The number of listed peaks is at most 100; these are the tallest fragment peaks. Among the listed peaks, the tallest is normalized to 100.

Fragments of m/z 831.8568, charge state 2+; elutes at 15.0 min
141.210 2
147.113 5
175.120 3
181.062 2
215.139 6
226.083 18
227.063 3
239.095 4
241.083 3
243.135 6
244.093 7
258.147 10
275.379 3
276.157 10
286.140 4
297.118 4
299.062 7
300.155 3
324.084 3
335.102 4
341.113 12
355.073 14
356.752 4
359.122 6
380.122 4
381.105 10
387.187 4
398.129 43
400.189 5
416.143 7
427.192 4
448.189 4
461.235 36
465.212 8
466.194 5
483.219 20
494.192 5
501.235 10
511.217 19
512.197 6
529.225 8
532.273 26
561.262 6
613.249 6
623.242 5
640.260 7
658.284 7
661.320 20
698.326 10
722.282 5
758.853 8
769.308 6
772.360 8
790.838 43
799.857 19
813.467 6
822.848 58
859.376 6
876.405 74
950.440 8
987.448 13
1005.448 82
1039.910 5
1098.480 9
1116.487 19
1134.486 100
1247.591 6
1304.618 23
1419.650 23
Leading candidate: ENN[Deamidated]GLEESQEAGQEK (0.99)
Mass error: -1.6 ppm | Matched intensity: 73% | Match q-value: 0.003 | Order not fixed by the main ion series: E1-N2, S8-Q9, G12-Q13
Fragment matches: y1 = 147.113 | y2 = 276.157 | y4 = 461.235 | y5 = 532.273 | y6 = 661.320 | y8 = 876.405 | y9 = 1005.448 | y10 = 1134.486 | y11 = 1247.591 | y12 = 1304.618 | y13 = 1419.650 | b2 = 244.093 | b3 = 359.122 | b4 = 416.143 | b5 = 529.225 | y2-H2O = 258.147 | y3-NH3 = 387.187 | y7-NH3 = 772.360 | y8-NH3 = 859.376 | y9-H2O = 987.448 | y10-H2O = 1116.487 | b2-H2O = 226.083 | b2-NH3 = 227.063 | b3-H2O = 341.113 | b4-H2O = 398.129 | b5-H2O = 511.217 | b5-NH3 = 512.197 | b6-H2O = 640.260 | b7-H2O = 769.308 | a5 = 501.235 | parent-H2O^2+ = 822.848 | internal-LE-CO = 215.139 | internal-LE = 243.135 | internal-N[Deamidated]GL = 286.140 | internal-GLE = 300.155

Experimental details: The sample material stems from Arabidopsis thaliana. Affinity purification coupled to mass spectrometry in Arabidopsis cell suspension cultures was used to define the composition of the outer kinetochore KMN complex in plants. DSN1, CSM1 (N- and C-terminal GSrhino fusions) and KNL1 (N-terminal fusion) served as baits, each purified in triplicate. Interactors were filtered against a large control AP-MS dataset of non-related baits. Sample details: material: cell suspension culture; extract: GSrhino affinity purification, on-bead digest. Proteolysis was carried out with trypsin. The instrument used was Q Exactive.